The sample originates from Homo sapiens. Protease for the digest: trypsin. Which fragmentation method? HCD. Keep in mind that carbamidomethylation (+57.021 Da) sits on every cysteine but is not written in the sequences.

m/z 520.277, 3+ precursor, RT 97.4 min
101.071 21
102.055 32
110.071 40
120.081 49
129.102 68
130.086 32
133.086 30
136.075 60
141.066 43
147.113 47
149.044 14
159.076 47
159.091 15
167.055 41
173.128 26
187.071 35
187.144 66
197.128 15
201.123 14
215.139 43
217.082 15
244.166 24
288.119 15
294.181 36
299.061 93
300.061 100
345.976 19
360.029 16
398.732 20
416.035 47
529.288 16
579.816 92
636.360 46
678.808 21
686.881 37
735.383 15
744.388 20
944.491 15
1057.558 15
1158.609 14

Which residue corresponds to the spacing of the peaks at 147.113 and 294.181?
The gap equals 147.068 and corresponds to phenylalanine (F), which has a residue mass of 147.068.

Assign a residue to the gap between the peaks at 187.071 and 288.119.
The gap comes to 101.048. The residue that fits is threonine (T), residue mass 101.048.

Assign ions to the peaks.
579.816	y9++
129.102	y1-H2O
187.144	internal TL-CO
120.081	Imm-F
147.113	y1
159.076	a2
636.360	y10++
215.139	internal TL
110.071	Imm-H
686.881	y11++
294.181	y2
187.071	b2
130.086	y1-NH3
102.055	Imm-E
529.288	y8++
735.383	y12-H2O++
217.082	internal DT
197.128	internal TL-H2O
944.491	y7
288.119	b3
1158.609	y9

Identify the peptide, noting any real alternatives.
#1 ADTLTLEERVHFK: 0.99

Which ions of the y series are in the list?
y1, y2, y7, y8, y9, y10 and y11.

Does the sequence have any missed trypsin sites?
Count: 1. Location: after R9.

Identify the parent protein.
Septin-9 (SEPTIN9, Q9UHD8), residues 446 to 458.

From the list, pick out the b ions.
b2 and b3.